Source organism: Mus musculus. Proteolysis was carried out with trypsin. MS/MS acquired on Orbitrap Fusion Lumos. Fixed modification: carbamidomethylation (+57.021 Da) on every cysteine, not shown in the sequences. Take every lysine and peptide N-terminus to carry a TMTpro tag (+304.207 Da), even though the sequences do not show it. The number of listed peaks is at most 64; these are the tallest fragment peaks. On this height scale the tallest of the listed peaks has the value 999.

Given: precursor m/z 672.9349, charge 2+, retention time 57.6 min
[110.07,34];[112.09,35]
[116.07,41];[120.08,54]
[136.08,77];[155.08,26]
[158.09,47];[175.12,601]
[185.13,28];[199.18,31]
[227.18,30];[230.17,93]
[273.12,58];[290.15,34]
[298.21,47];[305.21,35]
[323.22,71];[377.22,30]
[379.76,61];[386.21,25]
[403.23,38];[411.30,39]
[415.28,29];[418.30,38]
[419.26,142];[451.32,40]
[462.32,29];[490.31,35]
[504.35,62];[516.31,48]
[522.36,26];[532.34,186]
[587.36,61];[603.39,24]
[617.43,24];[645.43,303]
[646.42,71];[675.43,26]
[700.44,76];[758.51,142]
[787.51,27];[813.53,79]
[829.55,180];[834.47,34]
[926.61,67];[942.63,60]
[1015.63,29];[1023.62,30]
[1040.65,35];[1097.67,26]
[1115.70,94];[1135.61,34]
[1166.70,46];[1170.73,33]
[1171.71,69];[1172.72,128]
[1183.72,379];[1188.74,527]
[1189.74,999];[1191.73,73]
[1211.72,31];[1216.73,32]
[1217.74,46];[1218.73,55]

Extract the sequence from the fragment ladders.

The precursor is at m/z 672.9349, its charge is 2+, and its neutral mass is 1343.855 Da.

The y ladder begins at 19.018 (water plus a proton) and is read from the C-terminus:
y1 175.12: +156.10 = R
y2 290.15: +115.03 = D
y3 403.23: +113.08 = L/I
y4 516.31: +113.08 = L/I
y5 587.36: +71.05 = A
y6 700.44: +113.08 = L/I
y8 926.61: +226.17 = perhaps L/I + L/I
Step from the final y ion to the whole peptide (MH+): 418.25 = N with the terminal +304.21

b ions read from the N-terminal end; the starting point is a proton (1.007):
b1 419.26: +418.25 = N with the terminal +304.21
b2 532.34: +113.08 = L/I
b3 645.43: +113.09 = L/I
b4 758.51: +113.08 = L/I
b5 829.55: +71.04 = A
b6 942.63: +113.08 = L/I
Interval from the last b ion to the full peptide (MH+ less H2O): 384.22 = a gap that this step does not resolve

So the match is NIIIALIDR, and its mass works out to 1343.846 Da. The steps do not tell L from I, so the letters chosen there are not shown by the ladders.

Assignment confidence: confident, 99%
Identified fragments: Imm-R-17 at 112.09 | y(1)-17 at 158.09 | y(1) at 175.12 | y(2)-17 at 273.12 | y(2) at 290.15 | int(IIA) at 298.21 | whole tag at 305.21 | y(3)-17 at 386.21 | y(3) at 403.23 | int(IIIA) at 411.30 | b(1) at 419.26 | a(2) at 504.35 | y(4) at 516.31 | b(2) at 532.34 | y(5) at 587.36 | a(3) at 617.43 | b(3) at 645.43 | y(6) at 700.44 | b(4) at 758.51 | b(5) at 829.55 | y(8) at 926.61 | b(6) at 942.63